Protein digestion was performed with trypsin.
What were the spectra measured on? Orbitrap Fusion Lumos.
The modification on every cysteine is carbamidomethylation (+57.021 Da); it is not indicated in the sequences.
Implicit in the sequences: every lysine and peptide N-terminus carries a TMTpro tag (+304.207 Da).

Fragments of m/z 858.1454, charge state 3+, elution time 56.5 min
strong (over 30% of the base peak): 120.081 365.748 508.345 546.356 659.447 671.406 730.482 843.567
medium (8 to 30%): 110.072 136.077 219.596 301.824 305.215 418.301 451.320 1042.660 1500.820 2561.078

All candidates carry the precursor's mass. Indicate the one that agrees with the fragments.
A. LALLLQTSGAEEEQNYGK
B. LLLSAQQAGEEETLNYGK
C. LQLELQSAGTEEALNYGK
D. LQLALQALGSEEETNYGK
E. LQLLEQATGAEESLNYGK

Option: D; peptide: LQLALQALGSEEETNYGK. How many b and y ions does each candidate match? 4 for A, 4 for B, 6 for C, 9 for D and 6 for E.

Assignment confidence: firm, 99%
Matched peaks: 451.32 y1, 508.35 y2, 671.41 y3, 418.30 b1, 546.36 b2, 659.45 b3, 730.48 b4, 843.57 b5, 1042.66 b7, 136.08 immonium Y, 305.22 intact tag